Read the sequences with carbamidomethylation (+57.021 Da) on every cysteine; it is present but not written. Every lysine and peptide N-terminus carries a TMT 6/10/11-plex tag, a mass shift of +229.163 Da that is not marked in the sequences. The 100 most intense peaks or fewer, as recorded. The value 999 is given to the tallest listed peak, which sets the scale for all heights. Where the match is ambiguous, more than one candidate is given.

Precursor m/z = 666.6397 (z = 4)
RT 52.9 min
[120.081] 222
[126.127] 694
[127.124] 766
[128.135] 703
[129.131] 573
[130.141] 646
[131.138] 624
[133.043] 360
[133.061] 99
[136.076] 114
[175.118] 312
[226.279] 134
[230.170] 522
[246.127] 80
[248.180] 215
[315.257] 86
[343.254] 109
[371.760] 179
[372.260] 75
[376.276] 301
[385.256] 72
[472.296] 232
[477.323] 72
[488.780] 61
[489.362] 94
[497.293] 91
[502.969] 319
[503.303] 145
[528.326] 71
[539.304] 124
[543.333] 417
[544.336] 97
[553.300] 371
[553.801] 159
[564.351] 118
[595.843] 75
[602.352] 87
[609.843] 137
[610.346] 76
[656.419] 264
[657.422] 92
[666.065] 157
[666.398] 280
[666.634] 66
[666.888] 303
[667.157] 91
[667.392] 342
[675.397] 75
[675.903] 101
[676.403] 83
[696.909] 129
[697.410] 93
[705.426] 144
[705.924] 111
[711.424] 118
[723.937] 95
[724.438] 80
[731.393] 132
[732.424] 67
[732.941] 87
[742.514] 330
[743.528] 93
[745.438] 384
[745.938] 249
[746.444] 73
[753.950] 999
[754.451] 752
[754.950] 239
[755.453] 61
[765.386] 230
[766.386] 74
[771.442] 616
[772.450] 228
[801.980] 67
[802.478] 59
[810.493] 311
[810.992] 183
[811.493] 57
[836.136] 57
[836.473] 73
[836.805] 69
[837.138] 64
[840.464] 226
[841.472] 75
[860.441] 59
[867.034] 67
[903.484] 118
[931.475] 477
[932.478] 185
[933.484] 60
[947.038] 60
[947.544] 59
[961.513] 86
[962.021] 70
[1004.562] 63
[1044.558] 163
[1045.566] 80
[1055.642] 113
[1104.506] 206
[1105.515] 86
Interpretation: LEALDCILPPTRPTDKPLR, confident
PTMs: only the fixed ones | Calculated mass: 2662.5246 Da | Intensity explained: 70% | Measured neutral mass: 2662.530 Da | Residues the ladder does not order: P10-R12, P13-D15, P17-L18
Assigned peaks:
| m/z | ion |
|---|---|
| 753.950 | y11²⁺ |
| 127.124 | reporter |
| 754.451 | y11²⁺ isotope |
| 128.135 | reporter |
| 126.127 | reporter |
| 130.141 | reporter |
| 131.138 | reporter |
| 771.442 | b5 |
| 129.131 | reporter |
| 230.170 | intact tag |
| 931.475 | b6 |
| 543.333 | b3 |
| 745.438 | y11-NH3²⁺ |
| 133.043 | imm. C(cam) |
| 742.514 | y4 |
| 502.969 | y11³⁺ |
| 175.118 | y1 |
| 810.493 | y12²⁺ |
| 656.419 | b4 |
| 745.938 | y11-NH3²⁺ isotope |
| 754.950 | y11²⁺ 2nd isotope |
| 472.296 | b2 |
| 772.450 | b5 isotope |
| 932.478 | b6 isotope |
| 810.992 | y12²⁺ isotope |
| 371.760 | y4²⁺ |
| 1044.558 | b7 |
| 503.303 | y11³⁺ isotope |
| 705.426 | y10²⁺ |
| 696.909 | y10-NH3²⁺ |
| 903.484 | a6 |
| 1055.642 | y7 |
| 705.924 | y10²⁺ isotope |
| 343.254 | b1 |
| 544.336 | b3 isotope |
| 697.410 | y10-NH3²⁺ isotope |
| 657.422 | b4 isotope |
| 961.513 | b15²⁺ |
| 315.257 | a1 |
| 1045.566 | b7 isotope |
| 372.260 | y4²⁺ isotope |
| 746.444 | y11-NH3²⁺ 2nd isotope |
| 385.256 | y3 |
| 528.326 | y7²⁺ |
| 962.021 | b15²⁺ isotope |
| 801.980 | y12-NH3²⁺ |
| 867.034 | y13²⁺ |
| 666.634 | prec⁴⁺ |
| 1004.562 | y15²⁺ |
| 755.453 | y11²⁺ 3rd isotope |
| 933.484 | b6 2nd isotope |
| 802.478 | y12-NH3²⁺ isotope |
| 811.493 | y12²⁺ 2nd isotope |

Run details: The sample is from Homo sapiens. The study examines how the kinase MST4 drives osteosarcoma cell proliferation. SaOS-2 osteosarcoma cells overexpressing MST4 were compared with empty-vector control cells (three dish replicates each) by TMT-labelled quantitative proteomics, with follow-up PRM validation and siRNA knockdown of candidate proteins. Sample conditions: strain: SaOS-2; material: osteosarcoma cells; tmt mix: MST4 overexpression and empty vector control, three replicates each. The protease here was trypsin. Instrument and fragmentation method: Orbitrap Fusion, HCD.